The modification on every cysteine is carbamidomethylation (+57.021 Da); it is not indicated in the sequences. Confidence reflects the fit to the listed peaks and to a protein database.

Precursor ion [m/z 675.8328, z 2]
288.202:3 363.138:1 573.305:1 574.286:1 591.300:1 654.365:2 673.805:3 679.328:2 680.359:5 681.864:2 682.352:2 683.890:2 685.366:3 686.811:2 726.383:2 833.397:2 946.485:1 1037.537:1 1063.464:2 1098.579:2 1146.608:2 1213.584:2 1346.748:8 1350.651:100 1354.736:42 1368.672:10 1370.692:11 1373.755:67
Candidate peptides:
  HDQMLSVHDIR: good
Theoretical neutral mass: 1349.6510 Da; Error: +0.0 ppm; Explained intensity: 40%; Backbone bonds with an ion: 4 of 10; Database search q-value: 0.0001; Protein's organism: Mus musculus; Precursor neutral mass: 1349.651 Da; Residues the ladder does not order: Q3-L5, S6-D9, I10-R11
Fragment ions:
288.202: y2
363.138: b3-H2O
726.383: y6
1063.464: b9
1098.579: y9
1213.584: y10
1350.651: prec

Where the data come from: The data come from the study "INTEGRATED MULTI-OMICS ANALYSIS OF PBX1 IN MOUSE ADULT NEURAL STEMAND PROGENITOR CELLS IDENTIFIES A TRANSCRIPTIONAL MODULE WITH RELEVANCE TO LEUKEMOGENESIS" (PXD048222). Taxon: Mus musculus. The protease used was trypsin. These spectra were measured on timsTOF Pro 2. Peaks come from MaxQuant's processed lists, in which most multiply charged fragments are given as 1+.